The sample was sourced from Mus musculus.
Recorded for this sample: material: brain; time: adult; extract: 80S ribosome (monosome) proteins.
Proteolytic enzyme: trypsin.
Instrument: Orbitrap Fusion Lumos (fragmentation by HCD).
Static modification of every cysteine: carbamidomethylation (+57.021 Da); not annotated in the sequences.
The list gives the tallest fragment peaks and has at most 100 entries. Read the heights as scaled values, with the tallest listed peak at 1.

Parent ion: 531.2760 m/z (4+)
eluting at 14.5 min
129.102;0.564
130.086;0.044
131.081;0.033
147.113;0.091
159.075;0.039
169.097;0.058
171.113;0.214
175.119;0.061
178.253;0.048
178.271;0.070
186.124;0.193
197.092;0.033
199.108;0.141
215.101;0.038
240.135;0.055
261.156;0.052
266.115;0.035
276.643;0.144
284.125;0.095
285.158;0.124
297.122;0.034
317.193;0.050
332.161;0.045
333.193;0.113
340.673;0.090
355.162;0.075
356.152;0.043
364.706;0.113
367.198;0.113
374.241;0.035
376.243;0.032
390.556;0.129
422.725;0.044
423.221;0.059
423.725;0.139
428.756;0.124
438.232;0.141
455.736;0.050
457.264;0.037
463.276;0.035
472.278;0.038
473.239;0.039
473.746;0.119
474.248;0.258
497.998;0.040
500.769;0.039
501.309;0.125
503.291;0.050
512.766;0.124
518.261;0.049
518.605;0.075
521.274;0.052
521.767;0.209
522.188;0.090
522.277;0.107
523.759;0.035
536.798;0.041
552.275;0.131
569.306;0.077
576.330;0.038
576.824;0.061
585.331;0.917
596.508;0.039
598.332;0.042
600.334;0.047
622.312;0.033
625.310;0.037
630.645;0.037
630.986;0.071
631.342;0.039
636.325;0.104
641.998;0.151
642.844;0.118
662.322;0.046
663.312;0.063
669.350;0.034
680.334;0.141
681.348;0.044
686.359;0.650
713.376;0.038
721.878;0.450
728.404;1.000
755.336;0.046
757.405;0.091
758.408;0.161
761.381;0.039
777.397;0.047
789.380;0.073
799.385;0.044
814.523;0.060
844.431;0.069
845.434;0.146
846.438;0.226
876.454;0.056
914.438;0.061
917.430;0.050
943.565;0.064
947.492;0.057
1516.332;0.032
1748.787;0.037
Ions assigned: 147.11 (y1 +K), 501.31 (y5), 814.52 (y8 +KGK), 943.57 (y9 +E), 472.28 (y9²⁺), 536.80 (y10²⁺ +E), 585.33 (y11²⁺ +P), 390.56 (y11³⁺), 642.84 (y12²⁺ +D), 686.36 (y13²⁺ +S), 721.88 (y14²⁺ +A), 642.00 (y19³⁺), 199.11 (b2 +TP), 367.20 (b4 +PA), 438.23 (b5 +A), 552.28 (b6 +N), 680.33 (b7 +Q), 129.10 (y1-H2O), 130.09 (y1-NH3), 463.28 (y9-H2O²⁺), 576.33 (y11-H2O²⁺), 576.82 (y11-NH3²⁺), 713.38 (y14-NH3²⁺), 777.40 (y15-NH3²⁺), 662.32 (b7-H2O), 663.31 (b7-NH3), 171.11 (a2), 240.14 (int(PAA))
Possible peptides:
1. TPPAANQASDPEEKGKPGSIK (high)
Mass error: +2.2 ppm | Cleavages seen: 13 of 20 | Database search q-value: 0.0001 | Species: Mus musculus